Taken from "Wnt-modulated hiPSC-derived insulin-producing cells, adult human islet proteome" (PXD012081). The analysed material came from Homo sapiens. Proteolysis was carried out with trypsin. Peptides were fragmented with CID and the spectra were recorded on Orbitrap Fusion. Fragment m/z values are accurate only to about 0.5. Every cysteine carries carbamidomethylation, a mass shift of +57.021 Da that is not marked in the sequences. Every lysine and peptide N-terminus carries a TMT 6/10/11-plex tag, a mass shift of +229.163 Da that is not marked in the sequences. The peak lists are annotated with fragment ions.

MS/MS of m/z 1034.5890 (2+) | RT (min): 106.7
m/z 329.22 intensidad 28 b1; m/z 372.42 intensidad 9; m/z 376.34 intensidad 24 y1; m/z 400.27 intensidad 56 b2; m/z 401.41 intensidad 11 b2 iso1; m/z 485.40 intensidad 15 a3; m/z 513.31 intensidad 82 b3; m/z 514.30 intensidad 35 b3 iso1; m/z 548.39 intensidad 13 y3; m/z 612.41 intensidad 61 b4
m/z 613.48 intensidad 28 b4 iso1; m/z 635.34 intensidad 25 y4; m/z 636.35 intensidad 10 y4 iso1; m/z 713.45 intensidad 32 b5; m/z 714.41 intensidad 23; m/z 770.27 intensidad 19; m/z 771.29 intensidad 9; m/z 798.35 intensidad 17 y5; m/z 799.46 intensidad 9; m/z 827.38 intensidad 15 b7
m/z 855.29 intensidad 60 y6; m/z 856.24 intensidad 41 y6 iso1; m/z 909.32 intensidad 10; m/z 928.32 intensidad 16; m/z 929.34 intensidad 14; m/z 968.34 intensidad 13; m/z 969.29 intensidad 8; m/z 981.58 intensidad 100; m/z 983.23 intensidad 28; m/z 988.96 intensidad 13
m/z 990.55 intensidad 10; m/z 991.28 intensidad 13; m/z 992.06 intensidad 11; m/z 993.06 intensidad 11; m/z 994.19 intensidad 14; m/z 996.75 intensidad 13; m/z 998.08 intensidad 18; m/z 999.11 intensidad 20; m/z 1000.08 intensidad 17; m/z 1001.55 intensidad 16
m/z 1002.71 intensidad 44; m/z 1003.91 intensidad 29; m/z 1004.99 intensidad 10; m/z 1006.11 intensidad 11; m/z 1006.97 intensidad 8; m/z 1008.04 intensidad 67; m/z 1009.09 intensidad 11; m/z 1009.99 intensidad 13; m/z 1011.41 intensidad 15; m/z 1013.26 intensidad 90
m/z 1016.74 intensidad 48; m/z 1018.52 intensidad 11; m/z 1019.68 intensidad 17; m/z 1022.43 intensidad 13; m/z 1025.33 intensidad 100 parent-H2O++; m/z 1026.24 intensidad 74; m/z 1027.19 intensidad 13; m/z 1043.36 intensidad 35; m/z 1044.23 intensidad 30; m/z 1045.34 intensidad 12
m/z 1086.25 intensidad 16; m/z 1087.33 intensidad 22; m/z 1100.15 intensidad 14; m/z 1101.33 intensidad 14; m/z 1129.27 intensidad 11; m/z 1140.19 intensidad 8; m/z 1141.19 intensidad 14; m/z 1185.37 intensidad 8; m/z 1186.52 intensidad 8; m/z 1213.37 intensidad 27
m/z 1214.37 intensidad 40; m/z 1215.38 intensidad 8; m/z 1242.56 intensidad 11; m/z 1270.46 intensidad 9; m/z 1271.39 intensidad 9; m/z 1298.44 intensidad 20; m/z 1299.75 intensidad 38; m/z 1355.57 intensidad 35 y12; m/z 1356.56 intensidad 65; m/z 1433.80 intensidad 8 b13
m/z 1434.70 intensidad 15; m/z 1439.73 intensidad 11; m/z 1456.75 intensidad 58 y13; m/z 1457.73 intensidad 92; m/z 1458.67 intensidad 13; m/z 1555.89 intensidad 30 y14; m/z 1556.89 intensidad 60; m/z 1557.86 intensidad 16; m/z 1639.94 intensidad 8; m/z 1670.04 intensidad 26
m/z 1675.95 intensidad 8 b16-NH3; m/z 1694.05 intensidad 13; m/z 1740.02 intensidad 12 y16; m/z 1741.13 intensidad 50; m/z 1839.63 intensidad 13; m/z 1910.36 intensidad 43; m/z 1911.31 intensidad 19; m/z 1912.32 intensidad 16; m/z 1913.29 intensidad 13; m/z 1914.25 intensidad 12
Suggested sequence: VAIVTGGTDGIGYSTAK, 99%
PTMs: only the fixed ones; Formula: C86[13C]8H156N20[15N]2O29; Calculated mass: 2067.1618 Da; Precursor mass error: +0.8 ppm; Bond coverage: 11 of 16; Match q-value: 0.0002; Measured neutral mass: 2067.163 Da